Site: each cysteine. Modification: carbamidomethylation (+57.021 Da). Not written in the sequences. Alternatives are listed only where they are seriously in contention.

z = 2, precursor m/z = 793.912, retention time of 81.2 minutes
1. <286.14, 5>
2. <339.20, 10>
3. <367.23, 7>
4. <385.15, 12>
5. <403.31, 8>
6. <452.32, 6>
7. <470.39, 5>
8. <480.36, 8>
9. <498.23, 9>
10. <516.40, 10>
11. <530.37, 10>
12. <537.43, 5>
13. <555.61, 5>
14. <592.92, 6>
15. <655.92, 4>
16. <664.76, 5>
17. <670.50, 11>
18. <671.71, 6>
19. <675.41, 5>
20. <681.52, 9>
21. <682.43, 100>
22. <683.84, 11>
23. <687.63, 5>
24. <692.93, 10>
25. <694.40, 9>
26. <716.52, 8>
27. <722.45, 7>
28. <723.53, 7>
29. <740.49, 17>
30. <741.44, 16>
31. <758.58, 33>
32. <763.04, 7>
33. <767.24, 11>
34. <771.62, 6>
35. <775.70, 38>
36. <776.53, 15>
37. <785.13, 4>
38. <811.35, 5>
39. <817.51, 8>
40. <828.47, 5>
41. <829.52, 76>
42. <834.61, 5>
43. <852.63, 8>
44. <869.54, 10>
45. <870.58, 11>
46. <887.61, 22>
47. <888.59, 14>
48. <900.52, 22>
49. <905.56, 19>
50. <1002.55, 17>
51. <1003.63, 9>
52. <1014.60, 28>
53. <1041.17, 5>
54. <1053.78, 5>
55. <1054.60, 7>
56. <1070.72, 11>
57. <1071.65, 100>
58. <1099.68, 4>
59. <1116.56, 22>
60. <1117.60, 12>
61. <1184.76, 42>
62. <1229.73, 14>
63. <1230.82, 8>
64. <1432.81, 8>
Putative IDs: {"TTTVIGNAFPDSEVK[Label:13C(6)15N(2)]": 0.99}
PTMs: a heavy SILAC label on K15; Matched intensity: 65%; Bond coverage: 10 of 14; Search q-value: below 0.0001; Residues whose order the peaks leave open: T3-V4, S12-V14
Identified fragments: [(286.14, "b3-H2O"), (385.15, "b4-H2O"), (403.31, "b4"), (452.32, "y4-H2O"), (470.39, "y4"), (498.23, "b5-H2O"), (516.40, "b5"), (592.92, "y11(2+)"), (670.50, "b7-NH3"), (682.43, "y6"), (687.63, "b7"), (692.93, "y13(2+)"), (740.49, "b8-H2O"), (758.58, "b8"), (785.13, "precursor-H2O(2+)"), (829.52, "y7"), (887.61, "b9-H2O"), (888.59, "b9-H2O 13C"), (900.52, "y8"), (905.56, "b9"), (1002.55, "b10"), (1003.63, "b10 13C"), (1014.60, "y9"), (1054.60, "y10-NH3"), (1071.65, "y10"), (1099.68, "b11-H2O"), (1184.76, "y11"), (1432.81, "b14")]

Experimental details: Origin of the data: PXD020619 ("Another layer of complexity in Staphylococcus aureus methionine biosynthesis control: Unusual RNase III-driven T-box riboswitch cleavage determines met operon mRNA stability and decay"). Organism(s): Staphylococcus aureus subsp. aureus str. Newman. Digestion of the proteins employed trypsin. Which fragmentation method? CID. Fragment tolerance: 0.5 m/z.